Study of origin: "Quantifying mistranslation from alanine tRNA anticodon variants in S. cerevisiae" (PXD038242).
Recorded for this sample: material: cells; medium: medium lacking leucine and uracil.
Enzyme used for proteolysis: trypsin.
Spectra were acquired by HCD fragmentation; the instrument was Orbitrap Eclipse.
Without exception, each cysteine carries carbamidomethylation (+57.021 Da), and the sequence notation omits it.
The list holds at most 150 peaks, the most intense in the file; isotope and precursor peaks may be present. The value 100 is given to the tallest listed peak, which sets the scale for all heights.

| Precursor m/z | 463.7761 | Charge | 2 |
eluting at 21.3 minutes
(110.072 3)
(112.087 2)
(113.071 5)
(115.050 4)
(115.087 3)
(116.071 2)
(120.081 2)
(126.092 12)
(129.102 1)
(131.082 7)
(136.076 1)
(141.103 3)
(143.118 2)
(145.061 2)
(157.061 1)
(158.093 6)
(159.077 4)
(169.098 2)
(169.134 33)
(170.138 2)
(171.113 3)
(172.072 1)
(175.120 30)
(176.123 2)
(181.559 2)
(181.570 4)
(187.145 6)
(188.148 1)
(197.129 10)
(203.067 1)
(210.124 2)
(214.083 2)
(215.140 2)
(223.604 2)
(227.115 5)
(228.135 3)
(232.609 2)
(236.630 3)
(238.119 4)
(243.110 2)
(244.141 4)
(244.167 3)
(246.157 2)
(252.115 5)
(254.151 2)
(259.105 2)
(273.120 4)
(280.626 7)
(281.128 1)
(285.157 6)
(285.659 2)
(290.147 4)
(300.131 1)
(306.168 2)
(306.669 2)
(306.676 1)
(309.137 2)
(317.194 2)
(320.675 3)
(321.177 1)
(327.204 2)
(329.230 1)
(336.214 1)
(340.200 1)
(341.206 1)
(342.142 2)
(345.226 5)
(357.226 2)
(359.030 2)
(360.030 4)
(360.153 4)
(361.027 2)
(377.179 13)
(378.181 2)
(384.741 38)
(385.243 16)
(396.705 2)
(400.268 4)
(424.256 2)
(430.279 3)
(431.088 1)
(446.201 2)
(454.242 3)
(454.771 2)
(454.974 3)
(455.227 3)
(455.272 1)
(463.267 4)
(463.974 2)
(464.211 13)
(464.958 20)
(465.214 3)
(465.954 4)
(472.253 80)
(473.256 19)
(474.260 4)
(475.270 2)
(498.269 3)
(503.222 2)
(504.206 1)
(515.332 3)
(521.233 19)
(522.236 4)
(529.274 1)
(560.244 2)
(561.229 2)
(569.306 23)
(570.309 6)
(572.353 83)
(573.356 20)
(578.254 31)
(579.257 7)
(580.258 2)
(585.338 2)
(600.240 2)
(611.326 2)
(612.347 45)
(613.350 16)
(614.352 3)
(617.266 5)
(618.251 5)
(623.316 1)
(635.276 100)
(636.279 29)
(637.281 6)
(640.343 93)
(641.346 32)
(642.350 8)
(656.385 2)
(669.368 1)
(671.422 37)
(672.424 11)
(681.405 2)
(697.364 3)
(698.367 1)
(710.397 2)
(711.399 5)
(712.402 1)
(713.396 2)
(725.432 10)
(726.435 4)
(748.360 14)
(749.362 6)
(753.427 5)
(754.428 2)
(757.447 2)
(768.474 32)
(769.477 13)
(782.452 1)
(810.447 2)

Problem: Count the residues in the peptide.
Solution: Peptide length = 9 residues.

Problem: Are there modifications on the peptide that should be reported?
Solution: Yes, it has acetylation on K6.

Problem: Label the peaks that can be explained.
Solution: 175.120 y(1); 246.157 y(2); 345.226 y(3); 515.332 y(4); 572.353 y(5); 671.422 y(6); 336.214 y(6)(2+); 768.474 y(7); 384.741 y(7)(2+); 159.077 b(2); 158.093 y(1)-NH3; 238.119 b(3)-H2O; 131.082 a(2); 228.135 a(3); 454.771 parent-H2O(2+); 254.151 int(PVG); 327.204 int(VGK[+42.0106]); 424.256 int(PVGK[+42.0106]); 112.087 imm. R-NH3; 126.092 imm. K(ac)-NH3; 143.118 imm. K(ac); 176.123 y(1) M+1; 385.243 y(7)(2+) M+1; 455.272 parent-H2O(2+) M+1; 573.356 y(5) M+1; 672.424 y(6) M+1; 769.477 y(7) M+1

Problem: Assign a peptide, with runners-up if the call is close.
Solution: GTPVGK[+42.0106]VAR (prob. 0.99)
Likely also present: SRLDPALGGGSSDR (3+, m/z 463.24): 244.141 b(2); 290.147 y(2); 357.226 b(3); 377.179 y(3); 464.211 y(4); 472.253 b(4); 521.233 y(5); 569.306 b(5); 578.254 y(6); 635.276 y(7); 640.343 b(6); 748.360 y(8); 753.427 b(7); 810.447 b(8)